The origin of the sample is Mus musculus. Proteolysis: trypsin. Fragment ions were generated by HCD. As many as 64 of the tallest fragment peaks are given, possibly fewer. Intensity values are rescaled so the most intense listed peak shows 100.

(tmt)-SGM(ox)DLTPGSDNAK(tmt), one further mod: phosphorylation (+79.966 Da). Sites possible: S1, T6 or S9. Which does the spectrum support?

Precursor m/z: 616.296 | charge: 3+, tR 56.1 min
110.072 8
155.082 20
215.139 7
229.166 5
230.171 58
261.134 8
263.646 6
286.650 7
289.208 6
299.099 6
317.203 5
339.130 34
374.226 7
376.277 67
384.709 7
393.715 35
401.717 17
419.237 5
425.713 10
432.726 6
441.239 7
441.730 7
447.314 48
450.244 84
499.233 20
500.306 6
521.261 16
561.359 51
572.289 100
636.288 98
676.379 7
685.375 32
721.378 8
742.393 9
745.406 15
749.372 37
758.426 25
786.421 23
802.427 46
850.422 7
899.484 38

Modification at S9 explains y7^2 at 499.233 and b6 at 850.422; modification at T6 does not. y7^2 at 499.233, b4 at 636.288 and b5 at 749.372 can be matched with the modification on S9, but not with it on S1. The modified site is S9, giving (tmt)-SGM(ox)DLTPGS(ph)DNAK(tmt).

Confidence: very high
Fragment ions: 376.277: y1, 447.314: y2, 561.359: y3, 676.379: y4, 499.233: y7^2, 317.203: b1, 374.226: b2, 521.261: b3, 636.288: b4, 749.372: b5, 850.422: b6, 745.406: y5-H3PO4, 802.427: y6-H3PO4, 401.717: y6-H3PO4^2, 899.484: y7-H3PO4, 450.244: y7-H3PO4^2, 572.289: b4-CH4SO, 685.375: b5-CH4SO, 786.421: b6-CH4SO, 289.208: a1, 721.378: a5, 155.082: int(PG), 215.139: int(LT), 230.171: whole tag